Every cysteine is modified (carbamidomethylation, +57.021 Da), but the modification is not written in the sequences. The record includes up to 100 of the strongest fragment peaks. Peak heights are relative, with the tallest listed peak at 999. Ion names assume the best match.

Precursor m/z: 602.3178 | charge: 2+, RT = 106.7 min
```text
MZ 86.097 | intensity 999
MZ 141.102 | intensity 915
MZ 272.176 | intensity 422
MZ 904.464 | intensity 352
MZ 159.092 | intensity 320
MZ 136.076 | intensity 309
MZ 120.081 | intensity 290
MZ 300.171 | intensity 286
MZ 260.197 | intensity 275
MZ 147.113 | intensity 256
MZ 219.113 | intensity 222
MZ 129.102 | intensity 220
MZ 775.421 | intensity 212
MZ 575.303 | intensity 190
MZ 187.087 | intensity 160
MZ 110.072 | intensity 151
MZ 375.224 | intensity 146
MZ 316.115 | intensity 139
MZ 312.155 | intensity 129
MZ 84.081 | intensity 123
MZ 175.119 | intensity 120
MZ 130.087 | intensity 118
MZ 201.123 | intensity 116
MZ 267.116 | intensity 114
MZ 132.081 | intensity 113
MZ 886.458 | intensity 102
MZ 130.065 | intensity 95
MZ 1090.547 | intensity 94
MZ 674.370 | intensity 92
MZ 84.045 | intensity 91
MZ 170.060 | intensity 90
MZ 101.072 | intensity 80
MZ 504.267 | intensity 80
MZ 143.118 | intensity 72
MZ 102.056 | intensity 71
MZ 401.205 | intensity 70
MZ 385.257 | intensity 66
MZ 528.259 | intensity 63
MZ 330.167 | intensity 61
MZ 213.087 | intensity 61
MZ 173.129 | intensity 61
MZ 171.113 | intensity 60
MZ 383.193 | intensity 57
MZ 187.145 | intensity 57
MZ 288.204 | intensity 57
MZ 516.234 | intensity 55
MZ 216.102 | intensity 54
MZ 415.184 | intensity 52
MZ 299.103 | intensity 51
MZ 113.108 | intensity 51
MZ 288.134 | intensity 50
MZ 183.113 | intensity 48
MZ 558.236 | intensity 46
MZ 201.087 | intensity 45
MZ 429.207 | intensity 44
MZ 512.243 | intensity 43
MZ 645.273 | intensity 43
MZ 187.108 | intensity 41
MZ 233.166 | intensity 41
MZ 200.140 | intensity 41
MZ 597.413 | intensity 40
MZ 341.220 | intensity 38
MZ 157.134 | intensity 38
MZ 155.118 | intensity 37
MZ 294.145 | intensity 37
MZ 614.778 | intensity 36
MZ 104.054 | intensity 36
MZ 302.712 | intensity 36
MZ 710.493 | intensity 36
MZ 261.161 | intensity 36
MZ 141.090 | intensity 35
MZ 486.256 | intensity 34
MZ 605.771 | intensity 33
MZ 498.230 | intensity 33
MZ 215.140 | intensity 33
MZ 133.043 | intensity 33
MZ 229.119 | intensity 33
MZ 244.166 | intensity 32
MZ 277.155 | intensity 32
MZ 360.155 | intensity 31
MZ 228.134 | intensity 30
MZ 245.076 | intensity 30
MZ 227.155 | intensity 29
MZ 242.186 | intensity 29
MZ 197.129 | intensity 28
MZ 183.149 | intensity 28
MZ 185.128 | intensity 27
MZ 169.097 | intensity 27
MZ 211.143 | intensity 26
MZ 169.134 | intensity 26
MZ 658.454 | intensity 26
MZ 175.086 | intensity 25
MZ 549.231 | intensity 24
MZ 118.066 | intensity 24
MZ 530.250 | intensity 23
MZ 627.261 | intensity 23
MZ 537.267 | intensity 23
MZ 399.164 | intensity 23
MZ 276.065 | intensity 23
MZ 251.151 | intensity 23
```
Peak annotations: [(84.045, "immonium E-H2O"), (84.081, "immonium K-NH3"), (86.097, "immonium L/I"), (102.056, "immonium E"), (129.102, "y1-H2O"), (130.087, "y1-NH3"), (143.118, "internal VA-CO"), (147.113, "y1"), (159.092, "immonium W"), (171.113, "internal VA"), (173.129, "internal TV-CO"), (183.113, "internal TV-H2O"), (201.087, "internal AE"), (201.123, "internal TV"), (229.119, "internal DL"), (242.186, "y2-H2O"), (245.076, "internal ED"), (260.197, "y2"), (272.176, "a2"), (300.171, "b2"), (312.155, "internal ETV-H2O"), (316.115, "internal AED"), (330.167, "internal ETV"), (375.224, "y3"), (401.205, "internal ETVA"), (415.184, "internal VAED"), (486.256, "y4-H2O"), (504.267, "y4"), (537.267, "y9-NH3 2+"), (575.303, "y5"), (674.370, "y6"), (775.421, "y7"), (886.458, "y8-H2O"), (904.464, "y8"), (1090.547, "y9")]
Ranked matches:
- IWETVAEDLK, near certain, 99%
Modified residues: none
Matched intensity: 54%
Protein match: Methionine--tRNA ligase, cytoplasmic (mars-1, Q20970)
Protein positions: 875-884
Species: Caenorhabditis elegans
Residues the ladder does not order: none

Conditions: Organisms in this study: Caenorhabditis elegans and Homo sapiens. The proteins were cleaved with trypsin. Precursors were fragmented using HCD; instrument: Q Exactive HF.